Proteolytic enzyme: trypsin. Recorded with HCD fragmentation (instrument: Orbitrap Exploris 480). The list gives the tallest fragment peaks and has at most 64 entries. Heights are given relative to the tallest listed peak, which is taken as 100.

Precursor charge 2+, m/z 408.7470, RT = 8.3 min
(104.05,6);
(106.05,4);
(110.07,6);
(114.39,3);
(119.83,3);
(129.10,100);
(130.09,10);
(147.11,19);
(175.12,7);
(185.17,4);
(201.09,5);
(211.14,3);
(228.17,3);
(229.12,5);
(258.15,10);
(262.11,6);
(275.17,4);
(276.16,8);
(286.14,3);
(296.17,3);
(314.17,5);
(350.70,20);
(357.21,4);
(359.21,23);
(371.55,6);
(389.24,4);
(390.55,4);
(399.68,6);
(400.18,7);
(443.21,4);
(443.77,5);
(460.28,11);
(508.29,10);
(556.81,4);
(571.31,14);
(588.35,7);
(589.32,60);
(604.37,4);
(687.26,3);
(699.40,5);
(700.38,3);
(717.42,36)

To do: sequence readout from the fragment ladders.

Precursor: m/z 408.7470; charge: 2+; neutral mass: 815.479 Da.

y series, C-terminal residue first, counted from water plus a proton (19.018):
y1 147.11: +128.09 = K
y2 276.16: +129.05 = E
y3 389.24: +113.08 = L/I
y4 460.28: +71.04 = A
y5 589.32: +129.04 = E
y6 717.42: +128.10 = K
Going from the last y ion to the whole peptide (MH+): 99.07 = V

b ions, from the N-terminus, starting at a proton (1.007):
b2 228.17: +227.16 = a gap, perhaps K + V
b3 357.21: +129.04 = E

Calculated mass 815.475 Da; matched peptide VKEALEK. The ladders do not distinguish L from I.

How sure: 99%
Marked peaks: 129.10 [y1-H2O] | 589.32 [y5] | 717.42 [y6] | 359.21 [y6++] | 350.70 [y6-NH3++] | 147.11 [y1] | 571.31 [y5-H2O] | 460.28 [y4] | 258.15 [y2-H2O] | 130.09 [y1-NH3] | 276.16 [y2] | 699.40 [y6-H2O] | 201.09 [int EA] | 314.17 [int EAL] | 443.21 [int EALE] | 357.21 [b3] | 389.24 [y3] | 211.14 [b2-NH3] | 228.17 [b2] | 700.38 [y6-NH3]